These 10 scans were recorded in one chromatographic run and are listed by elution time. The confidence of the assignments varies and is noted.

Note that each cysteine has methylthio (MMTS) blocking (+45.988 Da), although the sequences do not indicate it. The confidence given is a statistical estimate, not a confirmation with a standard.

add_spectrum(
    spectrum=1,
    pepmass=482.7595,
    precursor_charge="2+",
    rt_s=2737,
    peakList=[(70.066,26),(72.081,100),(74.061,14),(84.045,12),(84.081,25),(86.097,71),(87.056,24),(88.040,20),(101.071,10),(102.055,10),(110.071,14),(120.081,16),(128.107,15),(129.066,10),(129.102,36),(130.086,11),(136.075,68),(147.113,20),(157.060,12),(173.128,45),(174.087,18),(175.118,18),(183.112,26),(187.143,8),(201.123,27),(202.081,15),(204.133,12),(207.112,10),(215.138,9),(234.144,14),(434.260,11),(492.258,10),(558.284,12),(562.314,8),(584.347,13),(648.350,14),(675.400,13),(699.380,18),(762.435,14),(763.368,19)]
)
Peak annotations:
- 147.113: y1 +K
- 234.144: y2 +S
- 434.260: y4 +SL
- 562.314: y5 +Q
- 675.400: y6 +L
- 762.435: y7 +S
- 202.081: b2 +NS
- 129.102: y1-H2O
- 130.086: y1-NH3
- 87.056: a1
- 174.087: a2
- 84.045: imm. Q-NH3
- 84.081: imm. K-NH3
- 86.097: imm. L/I
- 101.071: imm. Q
Proposed sequence: NSSLQSLSK via the M+1 peak 0.99
Elemental formula: C39H70N12O16
From protein: Protein SBE22 (SBE22, P38814)
Observed mass: 963.504 Da (M+1 peak)

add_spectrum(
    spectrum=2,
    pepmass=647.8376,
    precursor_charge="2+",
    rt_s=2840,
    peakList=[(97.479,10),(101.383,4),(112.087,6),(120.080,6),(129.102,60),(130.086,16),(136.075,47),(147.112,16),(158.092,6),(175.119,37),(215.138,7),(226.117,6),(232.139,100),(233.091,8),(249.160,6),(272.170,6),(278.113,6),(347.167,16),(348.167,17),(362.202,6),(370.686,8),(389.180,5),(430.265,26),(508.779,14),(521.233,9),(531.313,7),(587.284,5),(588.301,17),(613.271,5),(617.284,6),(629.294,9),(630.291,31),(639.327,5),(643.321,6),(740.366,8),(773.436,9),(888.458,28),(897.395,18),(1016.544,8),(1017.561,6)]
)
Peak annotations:
- 147.112: y1 +K
- 430.265: y4 +PVS
- 531.313: y5 +T
- 773.436: y7 +LE
- 888.458: y8 +D
- 1016.544: y9 +K
- 508.779: y9^2
- 278.113: b2 +YN
- 521.233: b4 +KD
- 129.102: y1-H2O
- 130.086: y1-NH3
- 643.321: y6-NH3
- 389.180: b3-NH3
- 617.284: b5-NH3
- 136.075: imm. Y
Proposed sequence: YNKDLETPVSK via the M+1 peak 0.99
Elemental formula: C57H92N14O20
From protein: Probable ATP-dependent RNA helicase DHR1 (ECM16, Q04217)
Observed mass: 1293.661 Da (M+1 peak)

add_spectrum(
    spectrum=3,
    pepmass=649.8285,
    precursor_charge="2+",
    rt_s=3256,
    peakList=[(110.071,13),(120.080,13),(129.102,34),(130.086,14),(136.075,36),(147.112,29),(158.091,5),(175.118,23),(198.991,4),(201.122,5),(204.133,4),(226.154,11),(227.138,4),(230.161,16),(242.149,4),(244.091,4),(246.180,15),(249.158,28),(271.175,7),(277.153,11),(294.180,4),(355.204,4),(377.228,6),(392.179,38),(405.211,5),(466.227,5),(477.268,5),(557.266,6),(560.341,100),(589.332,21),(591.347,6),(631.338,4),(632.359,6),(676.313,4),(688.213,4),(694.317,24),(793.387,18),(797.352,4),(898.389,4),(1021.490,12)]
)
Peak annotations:
- 147.112: y1 +K
- 355.204: y3 +AH
- 557.266: y5 +SD
- 694.317: y6 +H
- 793.387: y7 +V
- 1021.490: y9 +DI
- 277.153: b2 +LY
- 392.179: b3 +D
- 129.102: y1-H2O
- 130.086: y1-NH3
- 676.313: y6-H2O
- 249.158: a2
- 110.071: imm. H
- 136.075: imm. Y
Proposed sequence: LYDIVHSDAHK via the M+1 peak 0.99
Elemental formula: C58H88N16O18
From protein: Cyclin-dependent kinase 1 (CDC28, P00546)
Observed mass: 1297.642 Da (M+1 peak)

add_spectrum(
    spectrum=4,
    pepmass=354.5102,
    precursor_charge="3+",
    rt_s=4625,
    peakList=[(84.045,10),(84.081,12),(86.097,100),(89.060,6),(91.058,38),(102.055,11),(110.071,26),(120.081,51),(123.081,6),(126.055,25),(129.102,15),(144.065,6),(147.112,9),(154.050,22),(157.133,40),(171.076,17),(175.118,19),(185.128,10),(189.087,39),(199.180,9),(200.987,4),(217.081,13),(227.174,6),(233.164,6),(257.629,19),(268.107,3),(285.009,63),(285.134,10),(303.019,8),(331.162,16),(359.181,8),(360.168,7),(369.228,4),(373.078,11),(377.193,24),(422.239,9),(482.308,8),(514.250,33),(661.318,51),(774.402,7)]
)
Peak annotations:
- 175.118: y1 +R
- 377.193: y2 +W[+15.9949]
- 514.250: y3 +H
- 257.629: y3^2
- 661.318: y4 +F
- 331.162: y4^2
- 774.402: y5 +I
- 217.081: b2 +SE
- 359.181: y2-H2O
- 360.168: y2-NH3
- 189.087: a2
- 157.133: internal AI-CO
- 185.128: internal AI
- 285.134: internal FH
- 84.045: imm. E-H2O
- 86.097: imm. L/I
- 102.055: imm. E
- 110.071: imm. H
- 120.081: imm. F
Proposed sequence: SEAIFHW[+15.9949]R 0.75
Observed mass: 1060.509 Da

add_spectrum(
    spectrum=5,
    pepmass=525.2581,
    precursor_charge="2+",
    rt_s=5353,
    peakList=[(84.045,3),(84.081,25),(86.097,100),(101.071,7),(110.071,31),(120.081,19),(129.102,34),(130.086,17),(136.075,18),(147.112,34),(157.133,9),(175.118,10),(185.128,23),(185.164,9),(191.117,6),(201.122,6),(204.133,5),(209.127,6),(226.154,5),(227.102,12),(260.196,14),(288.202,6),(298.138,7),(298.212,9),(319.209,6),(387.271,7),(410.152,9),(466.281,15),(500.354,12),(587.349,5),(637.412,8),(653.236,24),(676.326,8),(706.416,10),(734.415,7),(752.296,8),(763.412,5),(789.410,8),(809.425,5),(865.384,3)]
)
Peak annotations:
- 147.112: y1 +K
- 204.133: y2 +G
- 410.152: y4 +GC
- 653.236: y7 +GAN[+0.9840]
- 865.384: y9 +LV
- 185.128: b2 +IA
- 298.212: b3 +L
- 129.102: y1-H2O
- 130.086: y1-NH3
- 157.133: a2
- 84.081: imm. K-NH3
- 86.097: imm. L/I
Proposed sequence: IALVGAN[+0.9840]GCGK 0.95
Elemental formula: C43H76N12O14S2
From protein: Protein GCN20 (GCN20, P43535)
Observed mass: 1048.502 Da

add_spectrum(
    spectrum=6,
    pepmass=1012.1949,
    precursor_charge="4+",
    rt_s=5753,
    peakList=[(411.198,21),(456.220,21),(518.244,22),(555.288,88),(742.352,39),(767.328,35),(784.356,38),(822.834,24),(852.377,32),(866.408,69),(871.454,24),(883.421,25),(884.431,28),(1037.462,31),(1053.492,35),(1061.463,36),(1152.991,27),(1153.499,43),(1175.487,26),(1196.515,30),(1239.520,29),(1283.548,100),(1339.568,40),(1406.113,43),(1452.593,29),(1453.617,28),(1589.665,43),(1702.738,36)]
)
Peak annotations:
- 742.352: y6
- 1061.463: y9 +GFD
- 1175.487: y10 +N
- 1452.593: y12 +NY
- 1589.665: y13 +H
- 1702.738: y14 +L
- 1037.462: y18^2
- 1239.520: y22^2
- 456.220: b4
- 555.288: b5 +V
- 784.356: b7 +ND
- 883.421: b8 +V
- 767.328: b7-NH3
- 866.408: b8-NH3
- 1053.492: b10-H2O
- 884.431: b8 isotope
Proposed sequence: LNNNVNDVTSYSSASSSTENAADLHNYNGFDEHTEAR via the M+2 peak 0.80; LNNNVNDVTSYSSASSSTEN[+0.9840]AADLHNYNGFDEHTEAR via the M+1 peak 0.05
A deamidated peptide is hard to tell from a heavier isotope of the unmodified one.
From protein: Pleiotropic ABC efflux transporter of multiple drugs (PDR5, P33302)
Observed mass: 4044.750 Da (M+2 peak)

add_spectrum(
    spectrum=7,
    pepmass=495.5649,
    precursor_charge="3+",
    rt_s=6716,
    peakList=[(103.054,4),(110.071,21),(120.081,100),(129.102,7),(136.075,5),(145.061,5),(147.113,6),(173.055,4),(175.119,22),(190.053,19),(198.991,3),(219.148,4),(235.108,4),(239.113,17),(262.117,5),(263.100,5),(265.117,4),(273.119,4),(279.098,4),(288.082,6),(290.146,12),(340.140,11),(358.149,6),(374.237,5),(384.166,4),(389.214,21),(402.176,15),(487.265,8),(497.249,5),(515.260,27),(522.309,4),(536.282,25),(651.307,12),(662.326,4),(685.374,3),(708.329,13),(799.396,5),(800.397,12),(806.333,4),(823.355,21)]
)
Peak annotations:
- 175.119: y1 +R
- 290.146: y2 +D
- 389.214: y3 +V
- 536.282: y4 +F
- 651.307: y5 +D
- 708.329: y6 +G
- 823.355: y7 +N[+0.9840]
- 239.113: b2 +HT
- 402.176: b3 +Y
- 515.260: b4 +L
- 662.326: b5 +F
- 273.119: y2-NH3
- 806.333: y7-NH3
- 384.166: b3-H2O
- 497.249: b4-H2O
- 487.265: a4
- 145.061: internal N[+0.9840]G-CO
- 173.055: internal N[+0.9840]G
- 235.108: internal FN[+0.9840]-CO
- 263.100: internal FN[+0.9840]
- 265.117: internal TY
- 288.082: internal N[+0.9840]GD
- 110.071: imm. H
- 120.081: imm. F
- 136.075: imm. Y
Proposed sequence: HTYLFN[+0.9840]GDFVDR 0.99
Elemental formula: C68H93N17O21
From protein: Serine/threonine-protein phosphatase T (PPT1, P53043)
Observed mass: 1483.673 Da

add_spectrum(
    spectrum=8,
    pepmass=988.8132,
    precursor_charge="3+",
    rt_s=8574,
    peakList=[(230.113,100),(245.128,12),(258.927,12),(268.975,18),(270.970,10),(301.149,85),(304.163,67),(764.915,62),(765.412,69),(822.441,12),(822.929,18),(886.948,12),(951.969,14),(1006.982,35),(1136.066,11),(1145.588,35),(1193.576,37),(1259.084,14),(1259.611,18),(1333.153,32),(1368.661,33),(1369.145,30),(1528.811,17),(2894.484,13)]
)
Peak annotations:
- 304.163: y2 +ER
- 1145.588: y10
- 1528.811: y13 +NIR
- 764.915: y13^2
- 822.441: y14^2 +N[+0.9840]
- 886.948: y15^2 +E
- 1136.066: y19^2
- 1193.576: y20^2 +D
- 1259.084: y21^2 +M
- 230.113: b2 +TQ
- 301.149: b3 +A
- 1006.982: b17-NH3^2
- 765.412: y13^2 isotope
Proposed sequence: TQAFMDQLQEEN[+0.9840]NIRPIFIAANDER 0.85
Elemental formula: C127H198N36O44S
From protein: Mitofusin FZO1 (FZO1, P38297)
Observed mass: 2963.418 Da

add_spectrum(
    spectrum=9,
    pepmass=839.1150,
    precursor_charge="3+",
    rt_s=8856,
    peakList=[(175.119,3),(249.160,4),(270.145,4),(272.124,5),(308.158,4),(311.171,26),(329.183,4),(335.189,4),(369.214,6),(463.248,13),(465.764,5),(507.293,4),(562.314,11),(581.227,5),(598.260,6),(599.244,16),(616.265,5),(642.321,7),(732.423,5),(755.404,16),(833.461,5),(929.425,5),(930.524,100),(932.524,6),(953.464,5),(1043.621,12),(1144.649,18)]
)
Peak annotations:
- 335.189: y3 +TSK
- 463.248: y4 +Q
- 562.314: y5 +V
- 732.423: y7 +AV
- 833.461: y8 +T
- 930.524: y9 +P
- 465.764: y9^2
- 1043.621: y10 +L
- 1144.649: y11 +T
- 616.265: b7
- 598.260: b7-H2O
- 599.244: b7-NH3
- 929.425: b10-H2O
- 270.145: internal PTA
- 311.171: internal PVN
- 329.183: internal NIT
- 369.214: internal PTAV
- 642.321: internal PFSPVN
Proposed sequence: SASNQGAPFSPVNITLPTAVVQTSK via the M+1 peak 0.90
Elemental formula: C110H180N30O37
From protein: Suppressor of mar1-1 protein (SUM1, P46676)
Observed mass: 2514.323 Da (M+1 peak)

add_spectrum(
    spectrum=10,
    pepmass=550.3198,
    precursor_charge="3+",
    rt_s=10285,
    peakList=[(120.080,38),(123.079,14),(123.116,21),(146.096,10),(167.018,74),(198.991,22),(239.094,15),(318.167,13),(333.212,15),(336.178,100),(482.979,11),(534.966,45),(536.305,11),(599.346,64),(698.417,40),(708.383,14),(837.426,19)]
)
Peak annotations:
- 333.212: y3 +SVK
- 708.383: y6 +DFI
- 837.426: y7 +E
- 599.346: b5
- 698.417: b6 +V
- 120.080: imm. F
Proposed sequence: RSILEVLEDFISVK via the M+1 peak 0.90
Elemental formula: C75H126N18O23
From protein: NADPH-dependent diflavin oxidoreductase 1 (TAH18, Q12181)
Observed mass: 1647.938 Da (M+1 peak)

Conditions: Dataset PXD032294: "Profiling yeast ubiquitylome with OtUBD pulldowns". Sample organism: Saccharomyces cerevisiae. Yeast grown in YPD to mid-log phase and lysed by cryogrinding with NEM. Lysate was native or urea-denatured, then pulled down with OtUBD or control resin and eluted with glycine pH 2.5. Proteins were MMTS-alkylated, trypsin-digested and analysed by LC-MS/MS on a Q Exactive. Experimental condition: material: whole cell lysate, affinity pulldown eluate; medium: YPD; time: mid-exponential phase. Digested with trypsin. These spectra were measured on Q Exactive.